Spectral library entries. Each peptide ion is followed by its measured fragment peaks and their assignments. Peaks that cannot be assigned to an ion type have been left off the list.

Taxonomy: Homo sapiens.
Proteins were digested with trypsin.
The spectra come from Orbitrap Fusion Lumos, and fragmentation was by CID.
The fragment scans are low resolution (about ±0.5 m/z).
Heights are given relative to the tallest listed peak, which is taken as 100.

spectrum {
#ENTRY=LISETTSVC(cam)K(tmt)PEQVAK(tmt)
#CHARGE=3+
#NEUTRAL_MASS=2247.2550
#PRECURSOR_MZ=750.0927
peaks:
376.27 8 y1
447.26 28 y2
450.79 12 y6^2
526.25 5 b5-H2O
546.36 9 y3
617.34 5 a6
627.31 4 b6-H2O
629.46 29 y7^2
665.85 28 b10-H2O^2
674.88 73 b10^2
709.55 100 y8^2
723.57 8 b11^2
732.36 11 b7
758.99 19 y9^2
788.07 5 b12^2
802.69 44 y10^2
813.47 10 b8-H2O
831.34 11 b8
852.17 7 b13^2
853.10 24 y11^2
892.36 9 b14-H2O^2
900.54 83 y6
903.71 18 y12^2
937.10 9 b15^2
1002.57 5 y14-H2O^2
1011.74 40 y14^2
1348.71 9 b10
}
Conf.: very strong